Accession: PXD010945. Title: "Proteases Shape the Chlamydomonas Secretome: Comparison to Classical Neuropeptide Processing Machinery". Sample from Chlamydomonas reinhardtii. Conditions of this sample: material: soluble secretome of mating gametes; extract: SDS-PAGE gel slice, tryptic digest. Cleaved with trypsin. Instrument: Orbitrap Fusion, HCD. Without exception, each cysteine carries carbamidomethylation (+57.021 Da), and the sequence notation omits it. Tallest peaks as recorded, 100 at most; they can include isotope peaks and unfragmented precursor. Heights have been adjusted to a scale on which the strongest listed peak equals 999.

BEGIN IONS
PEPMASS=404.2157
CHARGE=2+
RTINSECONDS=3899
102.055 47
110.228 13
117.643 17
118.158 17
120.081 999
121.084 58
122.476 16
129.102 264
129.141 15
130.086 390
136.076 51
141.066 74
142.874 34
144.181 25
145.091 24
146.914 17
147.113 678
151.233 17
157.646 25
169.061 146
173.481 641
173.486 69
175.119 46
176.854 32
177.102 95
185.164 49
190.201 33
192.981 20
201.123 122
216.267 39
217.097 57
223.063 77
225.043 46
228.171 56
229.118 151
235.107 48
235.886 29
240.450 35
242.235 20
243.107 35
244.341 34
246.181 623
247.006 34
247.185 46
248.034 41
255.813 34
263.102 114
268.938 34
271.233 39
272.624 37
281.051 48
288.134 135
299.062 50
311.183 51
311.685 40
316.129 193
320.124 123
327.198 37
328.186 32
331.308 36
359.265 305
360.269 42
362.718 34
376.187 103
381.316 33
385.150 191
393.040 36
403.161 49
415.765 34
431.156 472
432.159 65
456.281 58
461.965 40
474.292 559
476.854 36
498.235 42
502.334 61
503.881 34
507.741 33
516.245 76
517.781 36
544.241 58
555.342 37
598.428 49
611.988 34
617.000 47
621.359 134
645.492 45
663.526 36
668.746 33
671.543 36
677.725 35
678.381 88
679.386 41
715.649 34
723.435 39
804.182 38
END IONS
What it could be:
1) EGFDLVK, probability 70%
2) EGFDIVK, probability 30%
These differ only by I and L, which have the same mass.
Observed mass: 806.417 Da
Interpreted peaks for the leading candidate: 120.081 immonium F, 147.113 y1, 246.181 y2, 474.292 y4, 431.156 b4-H2O, 130.086 y1-NH3, 359.265 y3, 129.102 y1-H2O, 316.129 b3-H2O, 229.118 int. DL, 169.061 b2-H2O, 621.359 y5, 320.124 int. GFD, 201.123 int. DL-CO, 263.102 int. FD, 376.187 int. FDL, 678.381 y6, 432.159 b4-H2O iso1, 121.084 immonium F iso1, 544.241 b5-H2O, 456.281 y4-H2O, 228.171 y2-H2O, 311.183 y5(2+), 235.107 int. FD-CO, 102.055 a1, 247.185 y2 iso1, 360.269 y3 iso1, 679.386 y6 iso1, 311.685 y5(2+) iso1, 328.186 int. DLV